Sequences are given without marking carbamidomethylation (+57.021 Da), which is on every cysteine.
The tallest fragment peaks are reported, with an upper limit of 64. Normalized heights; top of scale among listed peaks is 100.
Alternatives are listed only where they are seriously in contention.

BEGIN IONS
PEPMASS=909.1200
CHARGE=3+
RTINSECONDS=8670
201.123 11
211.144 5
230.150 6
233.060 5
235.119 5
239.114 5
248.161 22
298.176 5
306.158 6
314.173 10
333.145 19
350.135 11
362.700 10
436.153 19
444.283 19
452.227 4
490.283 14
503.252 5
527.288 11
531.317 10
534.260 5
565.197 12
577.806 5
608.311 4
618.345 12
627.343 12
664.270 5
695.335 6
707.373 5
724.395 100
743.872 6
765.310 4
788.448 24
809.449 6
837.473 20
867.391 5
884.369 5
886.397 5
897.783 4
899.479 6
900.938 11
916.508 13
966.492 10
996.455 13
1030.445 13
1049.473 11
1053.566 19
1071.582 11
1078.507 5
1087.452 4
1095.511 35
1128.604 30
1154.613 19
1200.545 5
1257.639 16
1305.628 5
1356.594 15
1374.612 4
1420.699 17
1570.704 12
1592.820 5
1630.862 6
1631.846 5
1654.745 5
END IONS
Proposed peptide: LDSGDGVTHNVPIYEGYALPHAIMR
Certainty: 0.90
PTMs: none
Chemical formula: C121H185N33O37S
Monoisotopic mass: 2724.3330 Da
Error: +1.9 ppm
Matched intensity: 48%
Bond coverage: 11 of 24
Order not fixed by the main ion series: L1-N10, P12-I13, Y17-A18, A22-I23, M24-R25
Fragment ions: y2 at 306.158, y4 at 490.283, y5 at 627.343, y5²⁺ at 314.173, y6 at 724.395, y6²⁺ at 362.700, y7 at 837.473, y9 at 1071.582, y10 at 1128.604, y11 at 1257.639, y12 at 1420.699, y14 at 1630.862, b10 at 996.455, b11 at 1095.511, b13 at 1305.628, b16 at 1654.745, y6-NH3 at 707.373, a2 at 201.123, internal PI at 211.144, internal PH at 235.119, internal TH at 239.114, internal YEG at 350.135, internal VTHN at 452.227, internal PIYE at 503.252

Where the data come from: In terms of species, the sample is from Homo sapiens. Sample details: material: colon mucosa biopsy (sigmoid); clinical group: healthy control; method: nanoLC C18, Q Exactive Plus, positive DDA, label-free. Fragmentation type: HCD.